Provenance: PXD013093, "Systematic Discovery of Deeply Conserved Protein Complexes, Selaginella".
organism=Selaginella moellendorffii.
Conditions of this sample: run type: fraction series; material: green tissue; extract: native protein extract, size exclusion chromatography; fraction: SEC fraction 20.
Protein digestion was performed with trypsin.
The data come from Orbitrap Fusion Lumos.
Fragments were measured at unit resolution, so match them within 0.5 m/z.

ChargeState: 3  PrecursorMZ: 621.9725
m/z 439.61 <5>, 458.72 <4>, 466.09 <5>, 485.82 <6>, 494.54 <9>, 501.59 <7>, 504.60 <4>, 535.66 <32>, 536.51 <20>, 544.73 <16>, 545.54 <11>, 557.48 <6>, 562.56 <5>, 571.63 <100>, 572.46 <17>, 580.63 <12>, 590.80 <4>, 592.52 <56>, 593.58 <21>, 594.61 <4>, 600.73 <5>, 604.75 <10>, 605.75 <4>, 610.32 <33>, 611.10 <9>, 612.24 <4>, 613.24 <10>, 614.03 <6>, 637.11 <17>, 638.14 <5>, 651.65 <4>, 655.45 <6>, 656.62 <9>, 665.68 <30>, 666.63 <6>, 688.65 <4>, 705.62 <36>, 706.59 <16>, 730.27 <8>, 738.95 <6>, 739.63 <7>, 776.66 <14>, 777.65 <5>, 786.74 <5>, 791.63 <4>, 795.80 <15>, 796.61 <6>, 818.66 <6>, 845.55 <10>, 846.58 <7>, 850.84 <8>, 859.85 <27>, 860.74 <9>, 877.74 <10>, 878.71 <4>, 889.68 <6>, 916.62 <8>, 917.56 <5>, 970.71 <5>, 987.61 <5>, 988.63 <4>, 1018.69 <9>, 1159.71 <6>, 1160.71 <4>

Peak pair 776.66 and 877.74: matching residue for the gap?
The gap equals 101.08 and corresponds to threonine (T), which has a residue mass of 101.05.

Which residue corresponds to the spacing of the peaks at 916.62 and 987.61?
Gap: 70.99 | Match: alanine (A) | Residue mass: 71.04

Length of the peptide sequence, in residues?
16 residues long.

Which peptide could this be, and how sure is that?
HQYDWDAATAIGFLQK - confident, 99%

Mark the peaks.
439.61 (y(8)^2+) | 494.54 (b(8)^2+) | 535.66 (y(4)) | 544.73 (b(9)^2+) | 571.63 (b(10)-H2O^2+) | 580.63 (b(10)^2+) | 592.52 (y(5)) | 593.58 (y(5) iso1) | 637.11 (b(11)^2+) | 656.62 (b(12)-H2O^2+) | 665.68 (b(12)^2+) | 705.62 (y(6)) | 706.59 (y(6) iso1) | 776.66 (y(7)) | 777.65 (y(7) iso1) | 795.80 (b(14)^2+) | 845.55 (b(6)) | 846.58 (b(6) iso1) | 859.85 (b(15)^2+) | 877.74 (y(8)) | 878.71 (y(8) iso1) | 916.62 (b(7)) | 917.56 (b(7) iso1) | 987.61 (b(8)) | 988.63 (b(8) iso1) | 1159.71 (b(10)) | 1160.71 (b(10) iso1)

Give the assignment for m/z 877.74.
That peak, m/z 877.74, is y(8): the last 8 residues (TAIGFLQK), charge 1+.

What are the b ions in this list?
b6, b7, b8, b9, b10, b11, b12, b14 and b15.

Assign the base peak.
The ion observed at m/z 571.63 is b(10)-H2O^2+. It represents the first 10 residues (HQYDWDAATA), charge 2+ after loss of water.

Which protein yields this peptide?
Xylose isomerase (SELMODRAFT_161472, D8T6H4), residues 283 to 298; number of other genes with the same peptide: 1.